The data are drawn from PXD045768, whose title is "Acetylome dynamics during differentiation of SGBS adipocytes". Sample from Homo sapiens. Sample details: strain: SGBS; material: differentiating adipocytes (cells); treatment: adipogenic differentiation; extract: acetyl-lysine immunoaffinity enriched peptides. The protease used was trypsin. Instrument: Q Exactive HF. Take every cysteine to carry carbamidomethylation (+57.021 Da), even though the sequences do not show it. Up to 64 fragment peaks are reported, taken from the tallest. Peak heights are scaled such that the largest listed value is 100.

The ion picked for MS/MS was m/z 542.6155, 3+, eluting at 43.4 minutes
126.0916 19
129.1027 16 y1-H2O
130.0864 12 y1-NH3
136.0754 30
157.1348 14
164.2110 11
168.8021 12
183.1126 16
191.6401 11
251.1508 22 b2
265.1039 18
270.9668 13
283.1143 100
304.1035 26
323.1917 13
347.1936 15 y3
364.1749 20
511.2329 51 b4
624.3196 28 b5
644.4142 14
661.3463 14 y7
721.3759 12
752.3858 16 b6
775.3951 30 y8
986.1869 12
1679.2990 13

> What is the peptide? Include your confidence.
HLMEIQVNGGTVAEK (prob. 0.99)

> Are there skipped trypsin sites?
None present.

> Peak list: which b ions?
b2, b4, b5 and b6.

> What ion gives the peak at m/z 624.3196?
m/z 624.3196 is labelled b5, which refers to the first 5 residues (HLMEI), charge 1+.

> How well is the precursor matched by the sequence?
The error is +0.2 ppm relative to the theoretical m/z of 542.6154.